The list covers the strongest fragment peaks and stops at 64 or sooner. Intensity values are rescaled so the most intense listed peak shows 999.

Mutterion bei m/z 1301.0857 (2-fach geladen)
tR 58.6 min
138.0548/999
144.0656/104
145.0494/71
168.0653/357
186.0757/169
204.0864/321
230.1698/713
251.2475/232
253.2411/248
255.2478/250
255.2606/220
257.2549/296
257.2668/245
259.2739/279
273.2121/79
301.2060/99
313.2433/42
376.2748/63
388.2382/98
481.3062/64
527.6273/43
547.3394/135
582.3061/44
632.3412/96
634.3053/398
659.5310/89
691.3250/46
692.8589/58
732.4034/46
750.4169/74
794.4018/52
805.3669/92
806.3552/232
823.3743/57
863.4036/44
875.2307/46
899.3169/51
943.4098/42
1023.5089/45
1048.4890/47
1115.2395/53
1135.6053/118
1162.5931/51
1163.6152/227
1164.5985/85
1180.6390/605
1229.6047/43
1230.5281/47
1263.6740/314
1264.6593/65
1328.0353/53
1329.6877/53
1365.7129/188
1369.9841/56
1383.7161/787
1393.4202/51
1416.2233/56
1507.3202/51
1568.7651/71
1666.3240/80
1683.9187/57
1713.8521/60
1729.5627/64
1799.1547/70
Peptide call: [TMT6plex]-ASMDGNK[TMT6plex] carrying about 1420 Da of N-glycan of unsettled composition, taking the precursor as the M+1 isotope peak
Match confidence: probable, 90%
Other possibilities: none close
Fragment assignments: 138.0548 is HexNAc fragment, 144.0656 is HexNAc fragment, 168.0653 is HexNAc-2H2O, 186.0757 is HexNAc-H2O, 204.0864 is HexNAc, 230.1698 is tag ion, 273.2121 is a1, 301.2060 is b1, 376.2748 is y1, 388.2382 is b2, 547.3394 is y3, 634.3053 is b4, 691.3250 is b5, 805.3669 is b6, 863.4036 is y6-17, 1180.6390 is Y0, 1383.7161 is Y1

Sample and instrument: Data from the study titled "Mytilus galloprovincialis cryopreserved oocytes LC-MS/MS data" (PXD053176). The sample was taken from Mytilus galloprovincialis. Sample conditions: material: oocytes; multiplexed conditions: seawater control, DMSO 1.5 M, ethylene glycol 1.5 M, each cryoprotectant with flash freezing or monitored slow freezing; fraction: 3. Peptides were generated by digestion with trypsin. MS used: LTQ Orbitrap Elite.